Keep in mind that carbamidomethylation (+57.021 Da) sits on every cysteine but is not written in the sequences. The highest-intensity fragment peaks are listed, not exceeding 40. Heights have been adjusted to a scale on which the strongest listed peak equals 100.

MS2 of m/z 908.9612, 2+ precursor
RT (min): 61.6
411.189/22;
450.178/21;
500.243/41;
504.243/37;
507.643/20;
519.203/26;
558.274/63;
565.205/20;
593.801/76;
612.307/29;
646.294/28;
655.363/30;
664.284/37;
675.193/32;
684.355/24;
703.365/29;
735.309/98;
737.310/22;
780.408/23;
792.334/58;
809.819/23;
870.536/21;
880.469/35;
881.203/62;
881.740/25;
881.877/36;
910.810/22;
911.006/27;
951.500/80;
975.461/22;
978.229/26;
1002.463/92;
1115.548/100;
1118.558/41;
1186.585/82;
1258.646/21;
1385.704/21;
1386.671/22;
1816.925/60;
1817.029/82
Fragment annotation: 504.243 b5, 664.284 b6, 684.355 y7-18, 735.309 b7, 792.334 b8, 1002.463 b10, 1115.548 b11, 1186.585 b12, 1386.671 b14
Interpretation: FADVACAGPLLAAELDAL (90%)
Modifications: only the fixed ones
Error: +0.1 ppm
Share of listed intensity explained: 34%
Bond coverage: 8 of 17
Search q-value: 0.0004
Protein match: Phosphoglycerate kinase (pgk, Q8XD03)
Protein positions: 157-174
Taxon: Escherichia coli

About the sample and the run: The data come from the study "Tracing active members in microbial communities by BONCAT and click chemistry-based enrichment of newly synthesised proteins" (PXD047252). The study covers Saccharomyces cerevisiae and Escherichia coli str. K-12 substr. W3110. Experimental condition: extract: newly synthesised protein eluate (amino acid-blocked streptavidin beads). The proteins were cleaved with trypsin. Measurements were performed with Bruker Daltonics timsTOF series as the instrument.